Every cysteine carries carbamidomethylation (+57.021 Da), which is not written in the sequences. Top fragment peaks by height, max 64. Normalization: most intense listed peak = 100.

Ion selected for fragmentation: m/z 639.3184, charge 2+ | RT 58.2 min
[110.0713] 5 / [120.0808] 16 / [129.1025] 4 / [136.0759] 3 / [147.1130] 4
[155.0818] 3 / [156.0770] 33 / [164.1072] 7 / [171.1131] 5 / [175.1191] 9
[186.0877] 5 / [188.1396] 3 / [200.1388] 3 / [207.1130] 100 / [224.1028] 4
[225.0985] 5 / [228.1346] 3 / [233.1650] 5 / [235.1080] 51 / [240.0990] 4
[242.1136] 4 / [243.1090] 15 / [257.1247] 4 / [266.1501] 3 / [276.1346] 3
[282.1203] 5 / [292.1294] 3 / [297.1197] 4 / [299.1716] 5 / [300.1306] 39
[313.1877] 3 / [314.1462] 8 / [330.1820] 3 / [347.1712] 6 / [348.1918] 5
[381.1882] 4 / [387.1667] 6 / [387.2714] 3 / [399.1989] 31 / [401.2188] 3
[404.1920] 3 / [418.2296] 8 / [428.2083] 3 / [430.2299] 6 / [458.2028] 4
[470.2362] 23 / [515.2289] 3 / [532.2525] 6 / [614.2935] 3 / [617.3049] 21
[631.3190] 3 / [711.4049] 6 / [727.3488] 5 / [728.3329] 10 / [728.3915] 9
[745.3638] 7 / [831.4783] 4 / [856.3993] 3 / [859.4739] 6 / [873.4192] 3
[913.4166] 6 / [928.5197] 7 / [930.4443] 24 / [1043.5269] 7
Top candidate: SFIGQQFAVGSH, 0.99
Monoisotopic mass: 1276.6200 Da
Error: +1.7 ppm
Intensity explained: 77%
Bond coverage: 10 of 11
Order not shown by the fragments: S1-F2
Fragment annotation: [(110.0713, "H immonium"), (120.0808, "F immonium"), (156.0770, "y1"), (171.1131, "IG internal"), (186.0877, "GQ internal"), (207.1130, "a2"), (225.0985, "y2-H2O"), (228.1346, "AVG internal"), (235.1080, "b2"), (243.1090, "y2"), (257.1247, "QQ internal"), (276.1346, "QF internal"), (282.1203, "y3-H2O"), (299.1716, "IGQ internal"), (300.1306, "y3"), (314.1462, "GQQ internal"), (330.1820, "b3-H2O"), (347.1712, "QFA internal"), (348.1918, "b3"), (381.1882, "y4-H2O"), (399.1989, "y4"), (404.1920, "QQF internal"), (428.2083, "y8-H2O 2+"), (470.2362, "y5"), (617.3049, "y6"), (727.3488, "y7-H2O"), (728.3329, "y7-NH3"), (745.3638, "y7"), (856.3993, "y8-NH3"), (873.4192, "y8"), (913.4166, "y9-NH3"), (930.4443, "y9"), (1043.5269, "y10")]

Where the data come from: Sample source (organism): Homo sapiens. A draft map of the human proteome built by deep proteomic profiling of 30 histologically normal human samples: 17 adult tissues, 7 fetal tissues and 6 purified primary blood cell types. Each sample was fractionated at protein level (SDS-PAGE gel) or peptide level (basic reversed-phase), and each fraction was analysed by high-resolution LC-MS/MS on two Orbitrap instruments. The sample: clinical group: histologically normal; time: adult; material: urinary bladder; extract: basic reversed-phase peptide fractionation; method: basic reversed-phase fractionation, LTQ Orbitrap Elite; fraction: 19. Fragmentation = HCD.